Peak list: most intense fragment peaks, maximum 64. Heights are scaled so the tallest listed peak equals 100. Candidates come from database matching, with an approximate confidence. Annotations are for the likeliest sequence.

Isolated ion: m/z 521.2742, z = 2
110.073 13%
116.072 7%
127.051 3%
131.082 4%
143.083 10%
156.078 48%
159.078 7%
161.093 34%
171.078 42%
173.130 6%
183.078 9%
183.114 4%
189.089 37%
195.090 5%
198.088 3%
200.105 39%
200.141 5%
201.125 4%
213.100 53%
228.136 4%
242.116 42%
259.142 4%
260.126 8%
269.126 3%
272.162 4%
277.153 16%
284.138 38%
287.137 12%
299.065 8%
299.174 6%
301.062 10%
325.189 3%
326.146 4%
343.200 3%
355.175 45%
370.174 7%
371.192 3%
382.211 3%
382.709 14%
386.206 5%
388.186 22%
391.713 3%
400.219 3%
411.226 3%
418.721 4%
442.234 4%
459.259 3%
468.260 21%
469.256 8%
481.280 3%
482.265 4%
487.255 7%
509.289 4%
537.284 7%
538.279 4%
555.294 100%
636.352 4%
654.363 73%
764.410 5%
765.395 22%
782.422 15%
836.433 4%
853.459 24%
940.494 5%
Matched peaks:
imm. H 110.07
SA-CO internal 131.08
AA internal 143.08
y1+ 156.08
SA internal 159.08
a2+ 161.09
b2-H2O+ 171.08
SL-CO internal 173.13
SL-H2O internal 183.11
b2+ 189.09
y2-H2O+ 195.09
AQ internal 200.11
QV-CO internal 200.14
SL internal 201.13
y2+ 213.10
QV internal 228.14
b3-H2O+ 242.12
b3+ 260.13
SAQ-H2O internal 269.13
SLA internal 272.16
y3+ 284.14
SAQ internal 287.14
AQV internal 299.17
SLAA internal 343.20
y4+ 355.18
b4-H2O+ 370.17
y8-H2O++ 382.71
SAQV internal 386.21
b4+ 388.19
y8++ 391.71
y9-NH3++ 418.72
a5+ 459.26
y5+ 468.26
b5+ 487.26
y6-H2O+ 537.28
y6+ 555.29
y7-H2O+ 636.35
y7+ 654.36
y8-H2O+ 764.41
y8-NH3+ 765.40
y8+ 782.42
y9-NH3+ 836.43
y9+ 853.46
y10+ 940.49
Likeliest peptide: TSAQVSLAAGH
Posterior probability: 0.99
Lower-ranked matches: none
Elemental formula: C43H72N14O16; Calculated mass: 1040.5251 Da; Intensity explained: 89%; From protein: von Willebrand factor A domain-containing protein 5A (VWA5A, O00534); Position in protein: 212-222; Organism: Homo sapiens; Neutral mass: 1040.534 Da; Order not fixed by the main ion series: none

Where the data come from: The sample is from Homo sapiens. The method of fragmentation was HCD.